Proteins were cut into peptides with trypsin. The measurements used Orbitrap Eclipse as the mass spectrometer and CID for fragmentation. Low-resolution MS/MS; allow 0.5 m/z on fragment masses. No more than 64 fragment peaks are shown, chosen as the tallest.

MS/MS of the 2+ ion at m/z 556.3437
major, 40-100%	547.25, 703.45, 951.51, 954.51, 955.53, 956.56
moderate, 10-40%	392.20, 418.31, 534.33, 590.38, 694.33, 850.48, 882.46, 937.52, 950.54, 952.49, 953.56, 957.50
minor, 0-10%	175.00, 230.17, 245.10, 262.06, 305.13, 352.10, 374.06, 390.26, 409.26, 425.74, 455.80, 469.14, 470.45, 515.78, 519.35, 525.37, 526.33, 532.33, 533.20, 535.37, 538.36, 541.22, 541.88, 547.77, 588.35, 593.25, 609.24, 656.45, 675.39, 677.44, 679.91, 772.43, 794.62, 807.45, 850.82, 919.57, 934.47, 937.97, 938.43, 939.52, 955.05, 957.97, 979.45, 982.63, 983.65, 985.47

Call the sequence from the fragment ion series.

With a charge of 2+, the precursor at m/z 556.3437 amounts to 1110.673 Da as a neutral molecule.

y series | from C-terminus | start H2O + H+ (19.018):
y1 175.00: +155.98 = R
y2 262.06: +87.06 = S
y3 409.26: +147.20 = F
y5 593.25: +183.99 = a gap that could be A + L/I, or P + S
y6 694.33: +101.08 = T
How far from the last y ion to MH+? 417.35 = L/I with the terminal +304.21

b fragments, read from the N-terminus, starting with one proton (1.007):
b1 418.31: +417.30 = L/I with the terminal +304.21
b2 519.35: +101.04 = T
b3 590.38: +71.03 = A
b4 703.45: +113.07 = L/I
b5 850.48: +147.03 = F
b6 937.52: +87.04 = S
What is left from the last b ion to MH+ less water: 156.15 = R

(tmtpro)-ITALFSR is the matched peptide, and its calculated mass is 1110.672 Da. Telling L from I takes more than these masses.

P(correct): 0.99
Ion assignments: 175.00 = y1, 245.10 = y2-NH3, 262.06 = y2, 390.26 = a1, 392.20 = y3-NH3, 409.26 = y3, 418.31 = b1, 519.35 = b2, 547.25 = precursor-H2O(2+), 590.38 = b3, 593.25 = y5, 677.44 = y6-NH3, 694.33 = y6, 703.45 = b4, 850.48 = b5, 919.57 = b6-H2O, 937.52 = b6